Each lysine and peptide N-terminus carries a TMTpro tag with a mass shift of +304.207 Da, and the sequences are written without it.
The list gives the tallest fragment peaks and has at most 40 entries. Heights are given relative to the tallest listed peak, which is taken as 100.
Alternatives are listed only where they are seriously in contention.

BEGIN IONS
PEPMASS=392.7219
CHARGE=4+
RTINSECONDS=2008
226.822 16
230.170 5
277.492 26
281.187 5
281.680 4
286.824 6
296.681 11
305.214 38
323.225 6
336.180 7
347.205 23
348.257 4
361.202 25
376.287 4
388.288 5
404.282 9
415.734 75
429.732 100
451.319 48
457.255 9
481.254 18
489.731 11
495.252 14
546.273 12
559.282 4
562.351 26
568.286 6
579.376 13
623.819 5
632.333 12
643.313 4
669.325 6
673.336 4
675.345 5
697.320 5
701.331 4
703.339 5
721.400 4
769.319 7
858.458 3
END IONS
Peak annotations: 451.319 -> y1, 579.376 -> y2, 296.681 -> b2++, 721.400 -> b3, 361.202 -> b3++, 858.458 -> b4, 429.732 -> b4++, 286.824 -> b4+++, 495.252 -> b5++, 559.282 -> b6++, 562.351 -> y2-NH3, 281.680 -> y2-NH3++, 305.214 -> whole tag
Leading candidate: MREHMQK
ID confidence: firm
PTMs: only the fixed ones
Precursor mass error: -2.2 ppm
Backbone bonds with an ion: 5 of 6
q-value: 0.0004
Organism: Bdellovibrio bacteriovorus
Observed mass: 1566.858 Da
Residues the ladder does not order: M1-R2

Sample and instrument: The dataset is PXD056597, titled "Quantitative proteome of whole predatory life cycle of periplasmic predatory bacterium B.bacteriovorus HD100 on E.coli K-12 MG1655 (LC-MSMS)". The sample material stems from Bdellovibrio bacteriovorus HD100. Sample details: strain: HD100 and K-12 MG1655; material: cell pellet; genotype: wild type; medium: Ca/HEPES buffer. Enzyme: trypsin. Spectrometer: Orbitrap Fusion Lumos.